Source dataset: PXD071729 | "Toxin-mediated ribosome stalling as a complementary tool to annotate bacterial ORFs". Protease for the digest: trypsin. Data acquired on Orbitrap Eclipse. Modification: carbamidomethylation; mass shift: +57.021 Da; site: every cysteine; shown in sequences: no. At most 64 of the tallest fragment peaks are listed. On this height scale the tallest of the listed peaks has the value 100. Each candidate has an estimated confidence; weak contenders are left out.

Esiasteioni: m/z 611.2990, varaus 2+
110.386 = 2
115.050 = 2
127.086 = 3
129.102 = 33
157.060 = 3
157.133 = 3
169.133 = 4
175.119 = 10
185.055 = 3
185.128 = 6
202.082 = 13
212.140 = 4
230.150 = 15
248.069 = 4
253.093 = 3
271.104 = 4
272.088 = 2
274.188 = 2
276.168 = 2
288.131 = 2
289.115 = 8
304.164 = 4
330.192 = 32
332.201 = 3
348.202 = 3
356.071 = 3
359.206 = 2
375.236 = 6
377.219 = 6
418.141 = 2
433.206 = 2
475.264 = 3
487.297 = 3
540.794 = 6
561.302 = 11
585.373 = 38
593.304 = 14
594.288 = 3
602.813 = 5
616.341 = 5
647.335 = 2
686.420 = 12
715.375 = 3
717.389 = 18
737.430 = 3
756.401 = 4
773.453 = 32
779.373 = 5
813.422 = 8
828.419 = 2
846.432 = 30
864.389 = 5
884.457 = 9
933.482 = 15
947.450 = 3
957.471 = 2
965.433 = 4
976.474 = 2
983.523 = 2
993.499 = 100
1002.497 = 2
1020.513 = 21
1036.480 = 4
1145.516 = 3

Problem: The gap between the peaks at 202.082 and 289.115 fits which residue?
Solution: The residue matching the gap of 87.033 is serine (S), residue mass 87.032.

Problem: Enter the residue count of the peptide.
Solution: 11 residues in total.

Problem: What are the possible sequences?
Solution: SNSCSTPITVR
Est. probability: 99%

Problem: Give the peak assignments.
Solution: {"175.119": "y1", "274.188": "y2", "375.236": "y3", "585.373": "y5", "686.420": "y6", "773.453": "y7", "933.482": "y8", "1020.513": "y9", "202.082": "b2", "289.115": "b3", "1002.497": "y9-H2O", "185.055": "b2-NH3", "271.104": "b3-H2O", "272.088": "b3-NH3"}
Another precursor seems to contribute: TKFETEQALR [z=2] - b2 230.150, b3 377.219, y4 487.297, y5 616.341, y6 717.389, y7 846.432, y8 993.499